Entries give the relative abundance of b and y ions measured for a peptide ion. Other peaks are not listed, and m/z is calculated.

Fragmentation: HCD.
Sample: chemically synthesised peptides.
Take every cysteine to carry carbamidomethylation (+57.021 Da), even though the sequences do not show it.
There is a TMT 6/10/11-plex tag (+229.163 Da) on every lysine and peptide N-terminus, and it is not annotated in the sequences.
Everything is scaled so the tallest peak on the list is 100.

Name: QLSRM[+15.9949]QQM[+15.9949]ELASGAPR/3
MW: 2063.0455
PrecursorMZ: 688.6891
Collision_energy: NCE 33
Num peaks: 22
175.119 83 y1
272.172 52 y2
343.209 4 y3
357.727 57 b4++
358.229 78 b1
400.230 48 y4
431.244 22 b5++
471.313 30 b2
487.262 74 y5
495.274 17 b6++
558.299 100 y6
559.303 48 b7++
671.383 91 y7
697.342 30 b9++
753.884 22 b10++
789.402 13 b11++
800.426 48 y8
853.919 30 y15++
861.429 30 b13++
896.948 65 b14++
945.474 13 b15++
947.461 17 y9

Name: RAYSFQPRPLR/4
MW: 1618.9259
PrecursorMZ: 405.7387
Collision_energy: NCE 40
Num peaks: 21
175.119 100 y1
193.132 3 y3++
193.639 18 b1++
229.158 3 b2++
271.182 9 y4++
288.203 11 y2
310.690 4 b3++
319.708 9 y5++
354.206 44 b4++
385.256 47 y3
412.566 3 b8+++
427.740 20 b5++
457.272 8 y7++
491.769 11 b6++
500.788 16 y8++
540.295 8 b7++
582.320 6 y9++
617.838 5 y10++
618.346 7 b8++
707.404 12 b4
854.472 6 b5

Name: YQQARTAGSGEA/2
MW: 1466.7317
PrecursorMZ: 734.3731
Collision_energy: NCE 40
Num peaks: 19
219.098 7 y2
276.119 9 y3
393.234 100 b1
420.173 11 y5
489.272 8 b6++
491.210 8 y6
521.292 74 b2
524.790 7 b7++
553.301 11 b8++
592.257 7 y7
596.817 13 b9++
625.328 22 b10++
649.351 87 b3
689.849 53 b11++
748.358 19 y8
819.396 27 y9
947.454 25 y10
1048.574 4 b7
1075.513 36 y11

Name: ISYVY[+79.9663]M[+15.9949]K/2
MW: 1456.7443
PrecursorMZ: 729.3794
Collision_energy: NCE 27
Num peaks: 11
343.254 100 b1
376.276 17 y1
430.286 38 b2
523.311 4 y2
593.350 23 b3
692.418 25 b4
766.341 16 y3
865.409 10 y4
935.448 6 b5
1028.473 10 y5
1115.505 33 y6

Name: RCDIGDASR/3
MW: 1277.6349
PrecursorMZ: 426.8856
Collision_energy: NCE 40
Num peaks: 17
175.119 75 y1
193.639 8 b1++
262.151 8 y2
273.655 5 b2++
331.168 100 b3++
333.188 59 y3
386.271 8 b1
387.710 3 b4++
416.221 7 b5++
448.215 8 y4
473.734 70 b6++
505.237 39 y5
509.253 6 b7++
552.769 6 b8++
618.321 24 y6
733.348 4 y7
893.378 3 y8

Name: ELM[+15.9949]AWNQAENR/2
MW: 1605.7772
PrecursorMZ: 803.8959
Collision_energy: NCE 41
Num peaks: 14
175.119 44 y1
289.162 55 y2
359.213 100 b1
418.204 6 y3
472.297 46 b2
489.242 12 y4
617.300 8 y5
619.332 10 b3
690.369 11 b4
731.343 12 y6
876.449 2 b5
917.422 11 y7
988.460 18 y8
990.492 2 b6

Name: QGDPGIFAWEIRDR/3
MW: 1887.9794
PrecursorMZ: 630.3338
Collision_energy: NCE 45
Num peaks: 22
120.081 50 imm F
175.119 43 y1
280.169 7 y4++
290.146 9 y2
358.229 16 b1
415.250 12 b2
437.730 2 y6++
473.249 2 y7++
530.277 100 b3
546.783 3 y8++
559.331 2 y4
627.330 7 b4
680.362 6 y11++
684.351 56 b5
688.374 2 y5
797.435 13 b6
874.453 2 y6
944.504 3 b7
945.490 4 y7
1015.541 2 b8
1092.558 1 y8
1205.643 2 y9

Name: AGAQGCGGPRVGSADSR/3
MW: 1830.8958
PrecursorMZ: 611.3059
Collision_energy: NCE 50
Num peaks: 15
175.119 29 y1
262.151 100 y2
301.207 8 b1
358.229 16 b2
377.178 1 y3
429.266 23 b3
535.247 1 y5
557.324 11 b4
592.269 8 y6
614.346 7 b5
691.337 5 y7
774.377 3 b6
831.398 4 b7
888.419 4 b8
985.472 1 b9